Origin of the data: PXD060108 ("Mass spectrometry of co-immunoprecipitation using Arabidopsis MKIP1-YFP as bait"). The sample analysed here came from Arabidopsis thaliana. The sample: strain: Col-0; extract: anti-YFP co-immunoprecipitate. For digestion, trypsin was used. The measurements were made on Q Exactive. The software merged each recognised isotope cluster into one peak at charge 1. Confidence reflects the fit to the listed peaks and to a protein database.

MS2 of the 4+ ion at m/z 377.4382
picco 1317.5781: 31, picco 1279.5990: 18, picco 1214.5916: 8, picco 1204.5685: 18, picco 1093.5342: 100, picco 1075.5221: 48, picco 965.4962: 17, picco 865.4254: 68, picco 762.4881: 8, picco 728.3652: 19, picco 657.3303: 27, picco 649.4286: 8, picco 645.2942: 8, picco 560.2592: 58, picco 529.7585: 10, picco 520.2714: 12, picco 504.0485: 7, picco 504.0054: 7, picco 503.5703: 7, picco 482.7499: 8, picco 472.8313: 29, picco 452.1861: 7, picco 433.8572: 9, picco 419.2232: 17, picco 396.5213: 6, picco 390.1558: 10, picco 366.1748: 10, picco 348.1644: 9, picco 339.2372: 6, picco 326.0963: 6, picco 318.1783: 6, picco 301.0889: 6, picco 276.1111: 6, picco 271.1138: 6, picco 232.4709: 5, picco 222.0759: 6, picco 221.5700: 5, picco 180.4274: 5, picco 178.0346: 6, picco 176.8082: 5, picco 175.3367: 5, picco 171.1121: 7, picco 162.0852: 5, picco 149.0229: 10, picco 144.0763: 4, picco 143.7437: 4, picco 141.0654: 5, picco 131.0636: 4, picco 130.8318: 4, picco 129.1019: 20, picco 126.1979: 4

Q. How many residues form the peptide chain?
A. It has 14 residues.

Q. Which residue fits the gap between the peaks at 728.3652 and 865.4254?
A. The residue mass of histidine (H) is 137.0589, which matches the gap of 137.0602.

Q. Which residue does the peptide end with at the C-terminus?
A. K (lysine).

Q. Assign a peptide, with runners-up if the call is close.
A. INGEEVHAHTTNGK (0.99)

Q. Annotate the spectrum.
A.
y3	318.1783
y4	419.2232
y5	520.2714
y6	657.3303
y7	728.3652
y8	865.4254
y9^2	482.7499
y10	1093.5342
y12	1279.5990
y1-H2O	129.1019
y10-H2O	1075.5221
y11-H2O	1204.5685
int. EVH-H2O	348.1644
int. EVH	366.1748

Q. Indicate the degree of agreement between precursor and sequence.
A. Computed m/z 377.4378, giving +0.9 ppm error.

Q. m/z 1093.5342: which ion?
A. At m/z 1093.5342 the ion is y10, which denotes the last 10 residues (EVHAHTTNGK), charge 1+.

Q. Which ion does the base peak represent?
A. It is y10 at m/z 1093.5342: the last 10 residues (EVHAHTTNGK), charge 1+.

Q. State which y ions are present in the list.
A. y3, y4, y5, y6, y7, y8, y9, y10 and y12.